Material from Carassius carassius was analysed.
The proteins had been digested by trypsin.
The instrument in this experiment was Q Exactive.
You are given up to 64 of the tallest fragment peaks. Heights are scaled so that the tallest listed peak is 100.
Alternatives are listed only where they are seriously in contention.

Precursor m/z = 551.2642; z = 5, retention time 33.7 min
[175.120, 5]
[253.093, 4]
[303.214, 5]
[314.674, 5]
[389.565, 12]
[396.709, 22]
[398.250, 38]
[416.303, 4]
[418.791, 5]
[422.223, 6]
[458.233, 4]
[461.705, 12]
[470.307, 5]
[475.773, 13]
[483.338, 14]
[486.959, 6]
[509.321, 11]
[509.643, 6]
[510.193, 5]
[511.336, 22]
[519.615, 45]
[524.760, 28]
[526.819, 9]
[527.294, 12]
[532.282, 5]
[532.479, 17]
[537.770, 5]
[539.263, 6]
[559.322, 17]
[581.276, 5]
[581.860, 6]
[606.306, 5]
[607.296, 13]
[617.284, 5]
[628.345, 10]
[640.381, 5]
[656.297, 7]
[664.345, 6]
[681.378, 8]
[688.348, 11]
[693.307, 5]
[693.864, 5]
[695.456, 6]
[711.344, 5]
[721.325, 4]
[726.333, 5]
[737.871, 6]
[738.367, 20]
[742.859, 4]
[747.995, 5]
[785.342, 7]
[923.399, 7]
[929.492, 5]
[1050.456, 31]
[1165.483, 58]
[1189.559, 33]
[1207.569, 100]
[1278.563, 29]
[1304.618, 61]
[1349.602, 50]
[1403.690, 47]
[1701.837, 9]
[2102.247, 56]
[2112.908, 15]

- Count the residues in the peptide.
  The peptide is 25 residues long.

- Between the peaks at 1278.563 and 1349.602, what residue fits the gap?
  The gap is 71.039, which matches alanine (A), residue mass 71.037.

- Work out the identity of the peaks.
  y6 at 656.30; y7 at 785.34; y8^2 at 461.71; y10 at 1050.46; y11 at 1165.48; y12 at 1278.56; y13 at 1349.60; y20 at 2112.91; y21^3 at 748.00; b3 at 398.25; b4 at 511.34; b5 at 640.38; b10 at 1207.57; b11 at 1304.62; b12 at 1403.69; b13^2 at 737.87; b9-H2O^2 at 537.77; b10-H2O at 1189.56; a4 at 483.34; int(HD) at 253.09

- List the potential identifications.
  1. RLQIEEGEHDPVALDGAHEN(+0.98)GAHEK: 0.85